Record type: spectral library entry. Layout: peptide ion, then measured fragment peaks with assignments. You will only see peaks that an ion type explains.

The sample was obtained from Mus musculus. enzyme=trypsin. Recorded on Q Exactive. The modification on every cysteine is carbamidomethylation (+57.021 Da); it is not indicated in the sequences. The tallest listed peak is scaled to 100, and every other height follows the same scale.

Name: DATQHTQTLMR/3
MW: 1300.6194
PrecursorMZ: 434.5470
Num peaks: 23
101.071 9 Imm-Q
104.053 11 Imm-M
110.072 81 Imm-H
112.087 10 Imm-R-NH3
158.092 21 y1-NH3
159.076 100 a2
175.119 92 y1
187.072 22 b2
221.103 8 int(HT-H2O)
230.113 8 int(TQ)
239.114 8 int(HT)
289.134 9 y2-NH3
306.158 17 y2
349.162 6 int(TQH-H2O)
367.173 9 int(TQH)
419.244 14 y3
443.732 14 y7++
498.757 10 y8-H2O++
499.252 7 y8-NH3++
520.291 26 y4
648.349 16 y5
749.397 28 y6
886.453 22 y7
Match probability: 0.99

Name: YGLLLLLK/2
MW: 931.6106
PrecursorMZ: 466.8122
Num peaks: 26
84.081 8 Imm-K-NH3
86.097 43 Imm-L/I
129.102 13 y1-H2O
130.086 5 y1-NH3
136.076 100 Imm-Y
143.118 2 int(GL-CO)
147.113 11 y1
171.112 1 int(GL)
193.097 6 a2
199.180 7 int(LL-CO)
221.092 12 b2
227.175 14 int(LL)
242.186 2 y2-H2O
260.196 10 y2
284.196 12 int(GLL)
316.165 11 b3-H2O
334.176 3 b3
340.259 10 int(LLL)
373.280 7 y3
397.281 11 int(GLLL)
429.249 6 b4-H2O
453.342 2 int(LLLL)
486.365 6 y4
599.448 6 y5
712.530 3 y6
769.553 8 y7
Match probability: 0.99